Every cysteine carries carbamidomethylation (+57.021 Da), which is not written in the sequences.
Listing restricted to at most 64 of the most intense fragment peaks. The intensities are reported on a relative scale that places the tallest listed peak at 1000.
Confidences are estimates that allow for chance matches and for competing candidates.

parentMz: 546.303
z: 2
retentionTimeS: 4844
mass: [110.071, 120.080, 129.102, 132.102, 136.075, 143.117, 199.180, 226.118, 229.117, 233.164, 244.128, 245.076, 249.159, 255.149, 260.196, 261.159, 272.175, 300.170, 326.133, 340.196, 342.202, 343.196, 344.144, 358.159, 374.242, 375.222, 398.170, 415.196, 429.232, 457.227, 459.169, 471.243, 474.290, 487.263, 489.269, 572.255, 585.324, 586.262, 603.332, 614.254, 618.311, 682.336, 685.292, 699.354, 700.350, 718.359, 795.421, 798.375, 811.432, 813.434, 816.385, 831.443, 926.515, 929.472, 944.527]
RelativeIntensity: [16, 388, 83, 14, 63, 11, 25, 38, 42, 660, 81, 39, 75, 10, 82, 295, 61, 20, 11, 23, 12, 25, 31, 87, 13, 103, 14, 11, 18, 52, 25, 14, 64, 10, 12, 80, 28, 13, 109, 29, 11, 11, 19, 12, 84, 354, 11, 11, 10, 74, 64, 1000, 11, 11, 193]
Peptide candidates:
#1 FLLDEVDKL	very high, 99%
PTMs: none
Chemical formula: C51H82N10O16
Monoisotopic mass: 1090.5910 Da
Explained intensity: 84%
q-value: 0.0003
Neutral mass: 1090.591 Da
Order not shown by the fragments: none
Fragment assignments: 120.08 [immonium F] | 132.10 [y1] | 229.12 [internal-LD] | 233.16 [a2] | 244.13 [internal-DK] | 245.08 [internal-DE] | 260.20 [y2] | 261.16 [b2] | 326.13 [internal-DEV-18] | 342.20 [internal-LLD] | 343.20 [internal-VDK] | 344.14 [internal-DEV] | 358.16 [internal-LDE] | 374.24 [b3] | 375.22 [y3] | 457.23 [internal-LDEV] | 459.17 [internal-DEVD] | 471.24 [internal-LLDE] | 474.29 [y4] | 489.27 [b4] | 585.32 [y5-18] | 603.33 [y5] | 618.31 [b5] | 700.35 [y6-18] | 718.36 [y6] | 813.43 [y7-18] | 831.44 [y7] | 926.52 [y8-18] | 944.53 [y8]

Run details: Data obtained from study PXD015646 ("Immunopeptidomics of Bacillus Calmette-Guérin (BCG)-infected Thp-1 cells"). The workflow contained no protease digestion step. Measured on Orbitrap Fusion Lumos.